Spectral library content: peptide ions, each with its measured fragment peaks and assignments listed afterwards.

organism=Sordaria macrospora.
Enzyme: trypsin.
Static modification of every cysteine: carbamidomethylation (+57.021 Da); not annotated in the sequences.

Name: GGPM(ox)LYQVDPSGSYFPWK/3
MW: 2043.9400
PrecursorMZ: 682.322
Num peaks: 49
147.112 13 y1
158.608 6
159.091 10 imm(W)
165.909 7
169.547 7
172.306 7
183.113 6
185.092 12 internal PS
196.421 7
198.477 9
198.496 11
199.180 7
215.103 11 internal VD
219.148 18
245.097 7 internal PM(ox)
262.121 13
276.170 11
284.139 18 internal PW
292.127 10 internal YQ
301.838 11
333.191 14 y2
359.137 17 b4
430.247 100 y3
444.227 11 a5
472.223 34 b5
534.762 28 y9++
552.315 17
571.293 15
577.311 16 y4
607.294 19 a6
611.276 12
621.270 10
635.287 33 b6
639.277 9 internal PSGSYF
654.318 13
665.393 12
699.339 15
706.890 10
707.135 9
710.678 10
710.801 16
712.434 21
763.344 16 b7
884.435 22 y7
970.509 12
971.455 71 y8
1068.520 89 y9
1183.545 18 y10
1279.708 62
Confidence in the match: 0.99

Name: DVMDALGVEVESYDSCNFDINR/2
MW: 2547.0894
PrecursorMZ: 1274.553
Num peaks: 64
175.116 13
187.108 14 a2
215.102 23 b2
247.074 10 internal MD
286.139 9 internal GVE
289.162 31 y2
300.156 12 internal DAL
318.111 22 internal MDA
346.143 14 b3
357.176 6 internal DALG
385.209 8 internal GVEV
399.224 8 internal LGVE
401.166 18
402.246 40 y3
415.180 8
433.138 8
445.175 9
456.249 11
461.168 26 b4
504.213 14 a5
514.250 8
517.274 29 y4
529.227 7
530.261 7
532.207 59 b5
546.220 7
571.279 7
586.253 7
587.286 8
600.268 9
645.293 23 b6
664.342 13 y5
684.293 9
688.297 6
702.311 48 b7
778.382 14 y6
783.361 8
801.381 28 b8
912.411 7 b9-H2O
930.426 17 b9
938.414 17 y7
1025.448 83 y8
1140.473 54 y9
1303.529 42 y10
1373.544 6 y11-NH3
1390.568 100 y11
1501.608 11 y12-H2O
1502.590 20 y12-NH3
1519.612 76 y12
1521.588 7
1618.686 62 y13
1729.732 11
1730.716 27
1731.686 7
1747.738 42 y14
1748.731 97
1749.607 12
1845.812 10
1846.782 20 y15
1885.810 9 y16-H2O
1902.845 38
1903.817 84 y16
1904.755 14
2016.881 19 y17
Confidence in the match: 0.99

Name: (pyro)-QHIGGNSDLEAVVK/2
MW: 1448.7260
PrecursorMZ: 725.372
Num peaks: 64
102.055 4 imm(E)
110.071 2 imm(H)
129.103 8 y1-H2O
130.087 6 y1-NH3
147.113 11 y1
159.113 2
175.119 3
176.083 1
187.109 2
190.054 2
199.181 14
221.103 22 a2
227.177 6
228.176 1
231.098 2
243.135 1 internal LE
246.182 17 y2
249.099 100 b2
334.186 6 a3
336.166 1
342.178 1 internal IGGN
345.251 4 y3
362.182 21 b3
416.286 8 y4
419.206 8 b4
420.244 5
476.226 4 b5
544.237 1 b11-H2O++
545.331 1 y5
590.268 6 b6
620.322 2
658.413 6 y6
677.300 2 b7
708.371 1
716.854 2 precursor-NH3++
744.314 2
748.366 2
749.363 3
773.431 3
792.326 10 b8
794.490 1
826.359 2
843.379 3
860.481 7 y8
905.414 7 b9
956.453 1
974.516 6 y9
979.438 2
1031.538 12 y10
1034.453 13 b10
1036.485 3
1071.526 3 y11-NH3
1088.559 52 y11
1093.464 3
1094.452 6
1105.494 20 b11
1147.584 1
1187.535 2 b12-NH3
1201.646 18 y12
1204.558 14 b12
1205.500 2
1222.501 2
1223.517 14
1303.638 2 b13
Confidence in the match: 0.99

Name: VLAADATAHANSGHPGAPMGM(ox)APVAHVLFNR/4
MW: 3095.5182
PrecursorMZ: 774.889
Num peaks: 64
213.152 72
214.163 5
226.118 16 internal PGA
258.108 11 internal AAD
284.196 31 b3
325.185 4
371.190 7 internal LAAD
412.179 5
432.210 5
436.228 13 y3
440.199 4
549.315 35 y4
567.247 4
594.271 5
594.634 4
604.255 5
638.287 6
648.384 31 y5
665.300 8
722.348 4
729.309 5
730.342 5
778.899 5
779.390 11
785.439 42 y6
796.043 4
850.432 6 b9
856.478 25 y7
858.959 5
890.944 11 y17++
931.399 6
932.412 15
955.545 4 y8
956.499 6
962.421 6
962.793 8
963.401 4
1033.432 9
1044.484 5
1052.597 100 y9
1054.590 9
1076.474 10
1077.497 4
1087.564 8
1104.485 22
1105.470 15
1123.648 16 y10
1124.610 11
1125.045 4
1161.569 5 b13-H2O
1180.572 6
1193.569 4
1264.701 4
1316.625 15 b14
1327.678 4 y12
1328.666 5
1329.580 5
1491.781 9 y14-CH4SO
1492.765 8
1555.786 38 y14
1717.883 24
1781.902 67
2176.051 10 y21
2742.287 9 y27
Confidence in the match: 0.85
Not ruled out: VLAADATAHANSGHPGAPM(ox)GMAPVAHVLFNR (confidence 0.10)

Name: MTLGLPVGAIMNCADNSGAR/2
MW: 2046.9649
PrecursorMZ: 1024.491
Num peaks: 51
169.134 5 internal PV-CO
175.119 1 y1
197.128 3 internal PV
205.101 1 a2
215.086 3 b2-H2O
215.140 1 internal TL
233.096 3 b2
254.150 3 internal PVG
272.160 6 internal TLG
284.198 1 internal LGL
297.193 2
301.157 3
301.790 1
325.187 5 internal PVGA
328.168 4 b3-H2O
339.240 1
357.249 4
367.233 5 internal GLPV
375.206 2 a4
385.192 5 b4-H2O
385.245 4 internal TLGL
390.210 2 y4
403.201 12 b4
410.279 1
414.243 1
438.269 4 internal PVGAI
440.290 1
470.280 3
471.266 2
488.291 8 a5
498.273 6 b5-H2O
504.253 9 y5
516.283 3 b5
569.312 2 internal PVGAIM
619.278 3 y6
690.315 3 y7
766.850 14 y15++
823.393 1 y16++
850.343 4 y8
964.388 10 y9
1029.456 1
1095.427 23 y10
1208.510 16 y11
1279.547 8 y12
1336.579 33 y13
1435.647 6 y14
1514.685 2 y15-H2O
1515.654 5 y15-NH3
1532.697 100 y15
1645.774 1 y16
1702.792 4 y17
Confidence in the match: 0.99

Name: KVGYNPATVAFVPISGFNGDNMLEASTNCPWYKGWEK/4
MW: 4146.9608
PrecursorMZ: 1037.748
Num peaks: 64
298.169 10
355.195 2 internal PISG
440.248 2 internal PATVA
448.256 4 b4
460.198 2
462.233 2 y3
474.270 3
492.768 2 b10-NH3++
519.255 20 y4
545.270 3 b5-NH3
562.294 5 b5
575.303 2
587.318 3 internal PATVAF
616.310 2 internal PISGFN
647.353 11 y5
685.333 3
730.390 2 b7
765.419 2
788.354 8
810.415 7 y6
813.414 3 b8-H2O
831.425 6 b8
902.381 2
912.488 8 b9-H2O
930.508 10 b9
931.481 12
968.092 4
1001.540 78 b10
1016.408 2
1020.499 2
1033.432 3
1093.547 23 y8
1136.477 2
1141.557 2
1144.516 2
1146.518 2
1148.608 55 b11
1156.485 2
1201.026 5
1219.637 2
1230.636 3 b12-NH3
1247.678 68 b12
1253.571 8 y9
1274.521 6
1275.504 10
1303.049 3
1346.066 3 y23++
1346.588 14
1367.623 3 y10
1368.607 3
1403.622 3
1443.130 9
1451.147 10 y25++
1468.657 9 y11
1555.677 20 y12
1609.686 2 y13-NH3
1626.739 19 y13
1628.719 3
1755.749 18 y14
1868.837 3 y15
1869.811 2
2606.113 13
2692.143 19
2901.254 100 y25
Confidence in the match: 0.99